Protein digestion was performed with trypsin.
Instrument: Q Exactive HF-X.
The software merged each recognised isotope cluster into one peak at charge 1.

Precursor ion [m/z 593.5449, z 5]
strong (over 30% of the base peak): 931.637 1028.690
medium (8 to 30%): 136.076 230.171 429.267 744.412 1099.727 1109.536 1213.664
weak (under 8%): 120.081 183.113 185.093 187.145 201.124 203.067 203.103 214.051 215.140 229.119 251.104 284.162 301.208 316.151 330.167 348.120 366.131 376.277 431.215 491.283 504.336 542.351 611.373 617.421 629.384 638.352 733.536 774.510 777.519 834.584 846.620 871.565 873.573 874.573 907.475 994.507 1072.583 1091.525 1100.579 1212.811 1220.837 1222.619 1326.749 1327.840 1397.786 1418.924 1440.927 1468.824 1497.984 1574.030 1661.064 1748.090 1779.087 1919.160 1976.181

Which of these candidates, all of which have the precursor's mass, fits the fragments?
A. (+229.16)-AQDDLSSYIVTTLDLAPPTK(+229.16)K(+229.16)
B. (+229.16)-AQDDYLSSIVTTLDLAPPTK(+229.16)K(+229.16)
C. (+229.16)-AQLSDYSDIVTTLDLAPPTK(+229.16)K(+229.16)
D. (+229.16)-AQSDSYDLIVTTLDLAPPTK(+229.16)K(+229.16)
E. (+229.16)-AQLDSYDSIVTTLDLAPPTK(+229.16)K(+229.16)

Best fit: C
b and y ions matched: 13 for A, 13 for B, 18 for C, 13 for D and 16 for E.

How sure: almost certain
Fragment annotation: 136.076 -> immonium Y, 183.113 -> internal-LS-H2O, 185.093 -> internal-TT-H2O, 187.145 -> internal-TL-CO, 201.124 -> internal-LS, 203.067 -> internal-SD, 203.103 -> internal-TT, 215.140 -> internal-TL, 229.119 -> internal-DI, 230.171 -> cleaved tag, 251.104 -> internal-YS, 301.208 -> b1+, 316.151 -> internal-LSD, 330.167 -> internal-TLD, 348.120 -> internal-SDY-H2O, 366.131 -> internal-SDY, 376.277 -> y1+, 429.267 -> b2+, 431.215 -> internal-TTLD, 542.351 -> b3+, 611.373 -> b4-H2O+, 629.384 -> b4+, 733.536 -> y2+, 744.412 -> b5+, 834.584 -> y3+, 907.475 -> b6+, 931.637 -> y4+, 994.507 -> b7+, 1028.690 -> y5+, 1091.525 -> b8-H2O+, 1099.727 -> y6+, 1109.536 -> b8+, 1212.811 -> y7+, 1222.619 -> b9+, 1327.840 -> y8+, 1440.927 -> y9+